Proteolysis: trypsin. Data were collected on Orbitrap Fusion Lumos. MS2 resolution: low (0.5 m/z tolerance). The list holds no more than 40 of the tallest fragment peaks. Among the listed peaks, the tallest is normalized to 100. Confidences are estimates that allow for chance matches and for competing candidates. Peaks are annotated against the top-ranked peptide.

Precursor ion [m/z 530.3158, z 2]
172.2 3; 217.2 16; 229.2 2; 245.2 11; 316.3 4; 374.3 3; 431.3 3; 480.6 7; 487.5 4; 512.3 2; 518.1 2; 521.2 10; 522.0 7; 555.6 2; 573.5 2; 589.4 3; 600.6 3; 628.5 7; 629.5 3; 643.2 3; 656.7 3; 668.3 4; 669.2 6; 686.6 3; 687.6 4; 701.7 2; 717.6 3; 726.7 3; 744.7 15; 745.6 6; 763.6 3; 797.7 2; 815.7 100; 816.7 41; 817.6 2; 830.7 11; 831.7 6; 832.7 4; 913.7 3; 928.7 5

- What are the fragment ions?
  374.3 → y4
487.5 → y5 +I
600.6 → y6 +L
687.6 → y7 +S
744.7 → y8 +G
815.7 → y9 +A
928.7 → y10 +I
245.2 → b2 +MI
316.3 → b3 +A
573.5 → b6 +GSL
686.6 → b7 +I
913.7 → b10 +GGI
797.7 → y9-H2O
555.6 → b6-H2O
217.2 → a2
521.2 → prec-H2O^2
745.6 → y8 isotope
816.7 → y9 isotope

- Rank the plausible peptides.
  MIAGSLIGGIK, 0.99